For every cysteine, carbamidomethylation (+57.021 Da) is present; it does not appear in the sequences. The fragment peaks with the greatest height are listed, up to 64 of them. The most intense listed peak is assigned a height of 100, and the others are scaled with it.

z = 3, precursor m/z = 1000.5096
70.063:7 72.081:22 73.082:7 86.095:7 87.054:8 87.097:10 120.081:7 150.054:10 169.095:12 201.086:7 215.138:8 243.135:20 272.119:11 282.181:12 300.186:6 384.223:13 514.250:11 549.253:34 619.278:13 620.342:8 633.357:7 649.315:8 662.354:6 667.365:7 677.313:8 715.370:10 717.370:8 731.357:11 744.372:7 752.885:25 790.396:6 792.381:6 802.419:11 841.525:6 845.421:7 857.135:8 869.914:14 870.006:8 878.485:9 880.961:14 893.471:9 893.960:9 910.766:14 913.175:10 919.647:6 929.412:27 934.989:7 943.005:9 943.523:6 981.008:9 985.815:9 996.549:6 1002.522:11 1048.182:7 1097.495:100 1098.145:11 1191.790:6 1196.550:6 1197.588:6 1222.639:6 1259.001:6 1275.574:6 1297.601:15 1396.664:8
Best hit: EIAEAYLGSTIK(+43.01)NAVVTVPAYFNDSQR (40%)
Observed mass: 2998.507 Da
Marked peaks: 70.06 = P immonium, 72.08 = V immonium, 86.10 = L/I immonium, 87.05 = N immonium, 120.08 = F immonium, 169.10 = PA internal, 201.09 = AE internal, 215.14 = a2, 243.14 = b2, 384.22 = NAVV internal, 514.25 = b5, 549.25 = y9^2, 619.28 = y5, 649.32 = y11^2, 677.31 = b6, 717.37 = b13^2, 744.37 = b14-NH3^2, 752.89 = b14^2, 790.40 = b7, 802.42 = b15^2, 893.47 = b17-H2O^2, 893.96 = b17-NH3^2, 929.41 = y7, 943.01 = b18-H2O^2, 1097.50 = y9, 1196.55 = y10, 1297.60 = y11, 1396.66 = y12

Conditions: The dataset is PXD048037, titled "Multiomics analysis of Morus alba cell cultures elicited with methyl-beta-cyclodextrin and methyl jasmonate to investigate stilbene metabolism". Source organism: Morus alba. Sample conditions: material: suspension culture cells; extract: total protein, phenol extraction, tryptic digest. For digestion, trypsin was used. Fragmentation was carried out by CID, with 6550 iFunnel Q-TOF LC/MS as the instrument.